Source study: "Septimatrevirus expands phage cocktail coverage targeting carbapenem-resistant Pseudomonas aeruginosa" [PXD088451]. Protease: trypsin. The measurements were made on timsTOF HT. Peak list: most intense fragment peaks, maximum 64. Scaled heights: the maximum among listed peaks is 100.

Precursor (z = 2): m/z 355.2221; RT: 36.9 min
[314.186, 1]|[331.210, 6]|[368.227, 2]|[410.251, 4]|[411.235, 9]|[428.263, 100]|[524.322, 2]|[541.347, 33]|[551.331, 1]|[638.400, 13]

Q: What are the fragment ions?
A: 331.210 = y3 +VGR, 428.263 = y4 +P, 541.347 = y5 +L, 638.400 = y6 +P, 314.186 = y3-17, 410.251 = y4-18, 411.235 = y4-17, 524.322 = y5-17

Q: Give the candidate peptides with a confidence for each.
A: APLPVGR
Estimated confidence: 99%